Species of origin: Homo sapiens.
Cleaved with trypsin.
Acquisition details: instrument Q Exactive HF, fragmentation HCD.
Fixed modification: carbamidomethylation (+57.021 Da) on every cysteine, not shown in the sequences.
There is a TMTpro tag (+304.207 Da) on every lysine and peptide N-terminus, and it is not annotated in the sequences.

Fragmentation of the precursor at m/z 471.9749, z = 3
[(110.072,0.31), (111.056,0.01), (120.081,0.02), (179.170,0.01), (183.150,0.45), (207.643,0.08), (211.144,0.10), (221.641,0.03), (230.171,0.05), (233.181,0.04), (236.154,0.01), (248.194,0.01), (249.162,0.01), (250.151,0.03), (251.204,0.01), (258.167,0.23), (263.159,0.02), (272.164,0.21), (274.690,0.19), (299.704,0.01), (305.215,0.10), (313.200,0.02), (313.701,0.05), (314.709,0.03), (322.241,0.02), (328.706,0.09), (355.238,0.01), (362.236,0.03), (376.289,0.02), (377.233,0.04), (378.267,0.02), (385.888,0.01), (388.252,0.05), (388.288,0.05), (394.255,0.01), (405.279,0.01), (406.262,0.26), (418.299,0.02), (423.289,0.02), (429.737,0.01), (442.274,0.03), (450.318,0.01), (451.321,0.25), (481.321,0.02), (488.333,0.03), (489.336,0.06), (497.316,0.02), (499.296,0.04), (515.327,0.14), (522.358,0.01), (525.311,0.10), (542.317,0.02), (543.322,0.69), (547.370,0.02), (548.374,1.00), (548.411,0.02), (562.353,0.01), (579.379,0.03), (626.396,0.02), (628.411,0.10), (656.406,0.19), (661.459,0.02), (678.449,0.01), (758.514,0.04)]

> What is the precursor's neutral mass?
Applying (m/z − 1.00728) × 3 yields 1412.903 Da.

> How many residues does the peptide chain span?
Its length is 7 residues.

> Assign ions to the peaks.
548.374: y2, 543.322: b2, 183.150: internal IP-CO, 110.072: Imm-H, 406.262: b1, 451.321: y1, 272.164: b2^2, 274.690: y2^2, 656.406: b3, 515.327: a2, 305.215: whole tag, 628.411: a3, 525.311: b2-H2O, 211.144: internal IP, 328.706: b3^2, 758.514: y4, 377.233: b4^2, 661.459: y3, 378.267: a1, 263.159: b2-H2O^2

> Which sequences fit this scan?
1. THIPIPK | 0.98

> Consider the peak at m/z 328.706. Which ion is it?
The peak at m/z 328.706 is the ion b3^2, which here means the first 3 residues (THI), charge 2+.